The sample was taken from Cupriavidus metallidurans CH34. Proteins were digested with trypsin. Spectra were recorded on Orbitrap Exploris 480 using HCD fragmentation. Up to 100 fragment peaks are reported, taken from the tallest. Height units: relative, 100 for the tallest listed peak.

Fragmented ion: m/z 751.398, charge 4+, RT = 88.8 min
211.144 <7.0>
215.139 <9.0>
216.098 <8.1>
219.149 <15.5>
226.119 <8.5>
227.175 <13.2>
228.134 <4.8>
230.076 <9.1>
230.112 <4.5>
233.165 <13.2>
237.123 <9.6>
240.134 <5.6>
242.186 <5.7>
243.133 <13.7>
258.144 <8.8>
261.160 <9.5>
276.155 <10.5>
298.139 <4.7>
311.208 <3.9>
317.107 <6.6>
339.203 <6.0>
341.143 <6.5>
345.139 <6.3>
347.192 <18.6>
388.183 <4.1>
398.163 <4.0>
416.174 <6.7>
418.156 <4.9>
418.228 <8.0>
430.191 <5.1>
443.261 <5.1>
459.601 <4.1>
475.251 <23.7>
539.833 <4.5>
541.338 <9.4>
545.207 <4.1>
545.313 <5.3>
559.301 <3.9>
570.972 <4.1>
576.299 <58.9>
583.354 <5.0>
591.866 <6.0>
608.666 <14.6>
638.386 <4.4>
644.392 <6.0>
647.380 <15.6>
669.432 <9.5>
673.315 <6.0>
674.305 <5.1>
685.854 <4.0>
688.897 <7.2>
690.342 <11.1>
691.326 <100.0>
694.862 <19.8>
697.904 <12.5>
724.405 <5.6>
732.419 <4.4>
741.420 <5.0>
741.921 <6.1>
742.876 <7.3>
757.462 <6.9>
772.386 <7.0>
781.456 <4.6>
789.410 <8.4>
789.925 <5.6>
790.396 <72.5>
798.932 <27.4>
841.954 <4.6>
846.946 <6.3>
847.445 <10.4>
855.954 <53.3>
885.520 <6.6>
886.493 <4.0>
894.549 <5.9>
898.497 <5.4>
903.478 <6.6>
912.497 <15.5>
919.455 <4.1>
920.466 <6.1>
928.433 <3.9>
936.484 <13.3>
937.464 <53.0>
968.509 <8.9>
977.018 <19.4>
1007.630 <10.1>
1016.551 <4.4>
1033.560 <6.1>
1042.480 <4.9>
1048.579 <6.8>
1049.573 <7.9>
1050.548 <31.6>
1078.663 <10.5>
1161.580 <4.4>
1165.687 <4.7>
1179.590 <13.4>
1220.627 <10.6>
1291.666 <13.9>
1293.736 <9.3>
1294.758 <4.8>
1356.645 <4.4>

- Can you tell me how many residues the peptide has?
  Residues: 29.

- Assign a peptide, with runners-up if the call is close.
  ILKGEKPGAIASQTSDNLELFVN[+0.9840]TGAAEK [secure]

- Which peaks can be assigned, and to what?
  215.139 = internal-LE-CO | 216.098 = internal-SQ | 226.119 = internal-PGA | 227.175 = b2 | 228.134 = internal-NL | 230.076 = internal-DN | 230.112 = internal-QT | 233.165 = internal-LF-CO | 242.186 = internal-LK | 243.133 = internal-LE | 258.144 = y2-H2O | 261.160 = internal-LF | 276.155 = y2 | 317.107 = internal-SDN | 339.203 = internal-PGAI | 345.139 = internal-N[+0.9840]TGA | 347.192 = y3 | 388.183 = internal-ASQT | 418.156 = internal-TSDN | 418.228 = y4 | 430.191 = internal-SDNL | 443.261 = internal-KGEK | 475.251 = y5 | 539.833 = b11++ | 541.338 = b5 | 570.972 = b17+++ | 576.299 = y6 | 583.354 = b12++ | 608.666 = b18+++ | 647.380 = b13++ | 669.432 = b6 | 673.315 = y7-H2O | 674.305 = y7-NH3 | 688.897 = b14-H2O++ | 691.326 = y7 | 694.862 = y13-H2O++ | 697.904 = b14++ | 732.419 = b15-H2O++ | 741.420 = b15++ | 741.921 = b15++ 13C | 772.386 = y8-H2O | 789.925 = b16-H2O++ | 790.396 = y8 | 798.932 = b16++ | 846.946 = b17-H2O++ | 847.445 = b17-NH3++ | 855.954 = b17++ | 912.497 = b18++ | 937.464 = y9 | 968.509 = b19-NH3++ | 977.018 = b19++ | 1007.630 = b10 | 1033.560 = b20++ | 1050.548 = y10 | 1078.663 = b11 | 1161.580 = y11-H2O | 1165.687 = b12 | 1179.590 = y11

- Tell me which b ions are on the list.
  b2, b5, b6, b10, b11, b12, b13, b14, b15, b16, b17, b18, b19 and b20.

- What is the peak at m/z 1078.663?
  m/z 1078.663 represents b11, namely the first 11 residues (ILKGEKPGAIA), charge 1+.

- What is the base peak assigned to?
  The ion y7 gives the peak at m/z 691.326; it corresponds to the last 7 residues (NTGAAEK), charge 1+.